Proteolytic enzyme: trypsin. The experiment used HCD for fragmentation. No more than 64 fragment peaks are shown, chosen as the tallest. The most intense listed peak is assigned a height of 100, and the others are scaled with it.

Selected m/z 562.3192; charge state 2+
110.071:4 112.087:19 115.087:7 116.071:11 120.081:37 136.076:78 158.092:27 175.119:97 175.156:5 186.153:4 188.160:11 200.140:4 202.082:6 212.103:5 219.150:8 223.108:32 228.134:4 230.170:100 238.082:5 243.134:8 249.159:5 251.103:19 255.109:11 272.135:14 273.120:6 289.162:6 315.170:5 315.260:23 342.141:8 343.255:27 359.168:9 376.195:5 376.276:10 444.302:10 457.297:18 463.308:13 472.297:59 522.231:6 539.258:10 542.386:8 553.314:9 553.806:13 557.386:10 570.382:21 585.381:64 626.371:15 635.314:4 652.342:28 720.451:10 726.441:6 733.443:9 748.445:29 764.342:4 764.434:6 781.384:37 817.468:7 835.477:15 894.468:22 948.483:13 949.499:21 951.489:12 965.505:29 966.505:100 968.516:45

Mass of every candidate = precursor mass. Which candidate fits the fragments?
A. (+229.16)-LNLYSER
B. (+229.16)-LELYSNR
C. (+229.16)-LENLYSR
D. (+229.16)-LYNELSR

B. b and y ion matches: 6 for A, 11 for B, 5 for C and 3 for D.

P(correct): 99%
What each peak is: intact tag (230.170) | y1 (175.119) | Imm-Y (136.076) | b3 (585.381) | b2 (472.297) | y6 (781.384) | internal YS-CO (223.108) | b4 (748.445) | y5 (652.342) | y1-NH3 (158.092) | b1 (343.255) | a1 (315.260) | internal YS (251.103) | Imm-R-NH3 (112.087) | b5 (835.477) | y2-NH3 (272.135) | parent-NH3^2+ (553.806) | y4 (539.258) | a4 (720.451) | a2 (444.302) | a3 (557.386) | parent-H2O^2+ (553.314) | y3-NH3 (359.168) | internal EL (243.134) | b5-H2O (817.468) | y4-NH3 (522.231) | y2 (289.162) | internal SN (202.082) | y3 (376.195) | y5-NH3 (635.314)